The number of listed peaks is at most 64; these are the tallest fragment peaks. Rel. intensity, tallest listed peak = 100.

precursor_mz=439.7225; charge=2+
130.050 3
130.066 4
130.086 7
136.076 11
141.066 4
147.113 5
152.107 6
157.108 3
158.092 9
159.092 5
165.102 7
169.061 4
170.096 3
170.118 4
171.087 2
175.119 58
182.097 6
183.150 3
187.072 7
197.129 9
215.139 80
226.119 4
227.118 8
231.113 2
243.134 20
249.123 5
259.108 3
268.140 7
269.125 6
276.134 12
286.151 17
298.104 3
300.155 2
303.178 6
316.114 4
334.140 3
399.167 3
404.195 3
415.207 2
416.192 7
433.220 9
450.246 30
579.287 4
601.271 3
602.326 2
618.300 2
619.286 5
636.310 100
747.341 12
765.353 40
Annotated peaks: 175.119 y1 +R | 303.178 y2 +Q | 450.246 y3 +F | 579.287 y4 +E | 636.310 y5 +G | 765.353 y6 +E | 243.134 b2 +LE | 300.155 b3 +G | 157.108 y1-H2O | 158.092 y1-NH3 | 286.151 y2-NH3 | 433.220 y3-NH3 | 618.300 y5-H2O | 619.286 y5-NH3 | 747.341 y6-H2O | 215.139 a2 | 169.061 int(EG-H2O) | 187.072 int(EG) | 276.134 int(FQ) | 298.104 int(EGE-H2O) | 316.114 int(EGE) | 334.140 int(GEF)
Peptide: LEGEFQR [99%]
Modifications: none
Theoretical neutral mass: 877.4294 Da
Backbone bonds with an ion: 6 of 6
Organism: Equus caballus
Measured neutral mass: 877.430 Da
Order not shown by the fragments: none

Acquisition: The material is from Equus caballus. Sample details: material: synovial fluid; health: osteochondrosis; extract: ProteoMiner low-abundance protein enrichment, on-bead tryptic digest. Protease for the digest: trypsin. Analysis was carried out on Q Exactive.